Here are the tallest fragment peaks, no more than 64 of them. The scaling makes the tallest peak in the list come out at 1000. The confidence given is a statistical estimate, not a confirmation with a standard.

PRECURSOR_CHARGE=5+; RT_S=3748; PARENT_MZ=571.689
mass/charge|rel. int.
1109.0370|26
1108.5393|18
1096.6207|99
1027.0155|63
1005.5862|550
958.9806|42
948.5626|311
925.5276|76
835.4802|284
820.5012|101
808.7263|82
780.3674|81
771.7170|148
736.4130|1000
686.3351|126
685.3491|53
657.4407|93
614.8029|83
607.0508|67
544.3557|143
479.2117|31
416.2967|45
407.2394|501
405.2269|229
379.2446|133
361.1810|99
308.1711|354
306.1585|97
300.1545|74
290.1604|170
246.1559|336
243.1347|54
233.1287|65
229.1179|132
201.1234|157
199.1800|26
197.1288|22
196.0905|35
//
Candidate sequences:
  LDAIEPYHSDRSNPYFEYLQIRK | 0.90
Formula: C130H192N34O39
Monoisotopic mass: 2853.4086 Da
Intensity explained: 18%
Bond coverage: 10 of 22
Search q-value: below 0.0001
Organism: Mus musculus
Precursor neutral mass: 2853.409 Da
Annotated peaks:
201.12 a2
771.72 y18^3
544.36 y4
229.12 b2
820.50 y6
1096.62 y8
657.44 y5
300.15 b3
1027.02 y16^2
416.30 y3
1109.04 y17^2+i
1108.54 y17^2
Looks chimeric with: HGLVPFAFVR (2+, m/z 571.83): b3 308.17, b4 407.24, y6 736.41, y7 835.48, y8 948.56, y9 1005.59

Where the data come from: Organism of origin: Mus musculus. The sample: material: nuclear extract; extract: GFP-trap immunoprecipitate. Digestion of the proteins employed trypsin. The instrument in this experiment was Q Exactive HF-X; ions were fragmented by HCD.